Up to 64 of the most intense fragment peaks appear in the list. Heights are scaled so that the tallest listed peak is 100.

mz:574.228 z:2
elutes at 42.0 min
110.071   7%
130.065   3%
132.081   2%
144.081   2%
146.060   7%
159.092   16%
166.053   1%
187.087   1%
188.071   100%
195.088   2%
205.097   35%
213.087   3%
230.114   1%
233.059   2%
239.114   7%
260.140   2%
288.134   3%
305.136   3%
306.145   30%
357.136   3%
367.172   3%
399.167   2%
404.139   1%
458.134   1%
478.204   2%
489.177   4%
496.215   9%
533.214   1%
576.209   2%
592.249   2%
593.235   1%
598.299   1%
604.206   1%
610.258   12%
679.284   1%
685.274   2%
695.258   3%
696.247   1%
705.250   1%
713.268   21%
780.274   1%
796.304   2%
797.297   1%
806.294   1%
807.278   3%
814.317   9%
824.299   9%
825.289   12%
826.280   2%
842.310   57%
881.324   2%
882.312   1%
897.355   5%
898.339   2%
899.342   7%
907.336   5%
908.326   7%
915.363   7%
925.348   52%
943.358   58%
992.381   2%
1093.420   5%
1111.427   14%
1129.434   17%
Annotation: 205.097: y1 +W, 306.145: y2 +T, 239.114: b2 +HT, 367.172: b3 +Q, 496.215: b4 +E, 610.258: b5 +N, 713.268: b6 +C, 357.136: b6^2, 842.310: b7 +E, 943.358: b8 +T, 187.087: y1-18, 288.134: y2-18, 992.381: y8-18, 478.204: b4-18, 592.249: b5-18, 593.235: b5-17, 695.258: b6-18, 696.247: b6-17, 824.299: b7-18, 825.289: b7-17, 925.348: b8-18, 685.274: a6, 814.317: a7, 915.363: a8, 230.114: internal TQ, 233.059: internal CE, 110.071: imm H, 159.092: imm W
Top hit: HTQENCETW - very high, 99%
Calculated monoisotopic mass: 1146.4400 Da | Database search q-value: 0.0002 | Measured neutral mass: 1146.441 Da | Residues whose order the peaks leave open: H1-T2

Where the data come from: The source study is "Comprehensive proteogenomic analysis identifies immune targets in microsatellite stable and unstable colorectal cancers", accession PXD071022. Taxonomy: Homo sapiens. No protease was added before measurement. Spectra were acquired on Orbitrap Ascend.